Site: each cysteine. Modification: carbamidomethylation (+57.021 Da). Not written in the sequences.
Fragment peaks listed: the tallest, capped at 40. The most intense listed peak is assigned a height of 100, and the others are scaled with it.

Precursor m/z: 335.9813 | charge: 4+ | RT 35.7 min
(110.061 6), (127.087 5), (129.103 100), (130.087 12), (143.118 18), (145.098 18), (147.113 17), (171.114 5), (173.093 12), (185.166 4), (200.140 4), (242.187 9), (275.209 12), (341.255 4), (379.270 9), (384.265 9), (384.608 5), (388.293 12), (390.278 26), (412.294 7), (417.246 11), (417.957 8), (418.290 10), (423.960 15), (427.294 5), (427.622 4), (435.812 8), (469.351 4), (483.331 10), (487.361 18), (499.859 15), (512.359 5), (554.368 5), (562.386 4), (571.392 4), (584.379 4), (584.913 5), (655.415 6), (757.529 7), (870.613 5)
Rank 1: ATGLKLAAKVIKK, 0.99
PTMs: none
Elemental formula: C62H117N17O15
Calculated monoisotopic mass: 1339.8915 Da
Precursor mass error: +3.4 ppm
Matched intensity: 82%
From protein: Myosin light chain kinase 2, skeletal/cardiac muscle (MYLK2, Q9H1R3)
Species: Homo sapiens
Observed mass: 1339.896 Da
Residues the ladder does not order: G3-L4, A8-K9
Ions assigned: 147.113 -> y1, 275.209 -> y2, 388.293 -> y3, 487.361 -> y4, 757.529 -> y7, 379.270 -> y7²⁺, 870.613 -> y8, 435.812 -> y8²⁺, 499.859 -> y9²⁺, 584.913 -> y11²⁺, 390.278 -> y11³⁺, 423.960 -> y12³⁺, 173.093 -> b2, 584.379 -> b6, 655.415 -> b7, 129.103 -> y1-H2O, 130.087 -> y1-NH3, 469.351 -> y4-H2O, 427.294 -> y8-NH3²⁺, 145.098 -> a2, 143.118 -> int GL-CO, 171.114 -> int GL, 200.140 -> int AK, 242.187 -> int LK, 341.255 -> int KVI, 384.265 -> int KLAA, 412.294 -> int GLKL

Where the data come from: Biological source: Homo sapiens. For digestion, trypsin was used. The technique used to fragment the peptides was HCD.